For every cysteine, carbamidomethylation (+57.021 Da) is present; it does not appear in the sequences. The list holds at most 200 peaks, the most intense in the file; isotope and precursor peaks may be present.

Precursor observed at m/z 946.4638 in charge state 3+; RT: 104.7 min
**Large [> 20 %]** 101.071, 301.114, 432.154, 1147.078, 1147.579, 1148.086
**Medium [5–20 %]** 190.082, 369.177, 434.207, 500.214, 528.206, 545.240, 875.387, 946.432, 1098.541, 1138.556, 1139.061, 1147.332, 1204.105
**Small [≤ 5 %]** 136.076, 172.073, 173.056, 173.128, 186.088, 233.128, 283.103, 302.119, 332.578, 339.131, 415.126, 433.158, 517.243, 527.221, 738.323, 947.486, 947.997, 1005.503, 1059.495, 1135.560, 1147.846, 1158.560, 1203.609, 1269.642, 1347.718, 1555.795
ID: DGQMLPGEDEPLHALVTANTMENVKK
Confidence in the match: very likely, 90%
Not ruled out: none close
Modified residues: none
Molecular formula: C120H197N33O42S2
Mass error: -1.4 ppm
Cleavages seen: 9 of 25
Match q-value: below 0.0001
Observed mass: 2836.370 Da
Fragment ions: {"1147.078": "y21^2", "1147.579": "y21^2 isotope", "301.114": "b3", "1148.086": "y21^2 2nd isotope", "432.154": "b4", "101.071": "immonium Q", "545.240": "b5", "1204.105": "y22^2 isotope", "1138.556": "y21-NH3^2", "1139.061": "y21-NH3^2 isotope", "528.206": "b5-NH3", "1098.541": "y20^2", "283.103": "b3-H2O", "1347.718": "y12", "1005.503": "y18^2", "415.126": "b4-NH3", "1203.609": "y22^2", "1135.560": "y10", "186.088": "internal GQ", "527.221": "b5-H2O", "433.158": "b4 isotope", "302.119": "b3 isotope", "1555.795": "y14", "173.056": "b2", "517.243": "a5"}

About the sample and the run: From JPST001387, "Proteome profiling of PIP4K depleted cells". Species of origin: Homo sapiens. Sample conditions: strain: U2OS; material: cells. The digest was prepared with trypsin. The instrument in this experiment was Q Exactive.